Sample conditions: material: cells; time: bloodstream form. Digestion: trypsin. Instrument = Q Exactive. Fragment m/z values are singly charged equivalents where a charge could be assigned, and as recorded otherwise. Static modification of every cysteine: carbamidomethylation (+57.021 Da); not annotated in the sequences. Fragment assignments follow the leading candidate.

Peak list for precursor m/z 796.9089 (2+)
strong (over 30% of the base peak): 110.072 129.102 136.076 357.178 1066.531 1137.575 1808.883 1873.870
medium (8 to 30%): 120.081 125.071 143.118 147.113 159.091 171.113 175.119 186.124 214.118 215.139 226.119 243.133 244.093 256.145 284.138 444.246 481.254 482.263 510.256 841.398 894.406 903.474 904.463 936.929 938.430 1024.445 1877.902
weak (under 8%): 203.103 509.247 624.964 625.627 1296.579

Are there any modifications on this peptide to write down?
Negative.

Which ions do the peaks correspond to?
136.076 -> imm. Y, 143.118 -> int VA-CO, 171.113 -> int VA, 175.119 -> y1, 186.124 -> int NV-CO, 214.118 -> int NV, 215.139 -> a2, 243.133 -> b2, 244.093 -> int EN, 357.178 -> b3, 510.256 -> b5-NH3, 903.474 -> y7, 1066.531 -> y8, 1137.575 -> y9

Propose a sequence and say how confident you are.
1) LENVAYNELCVLR: 99%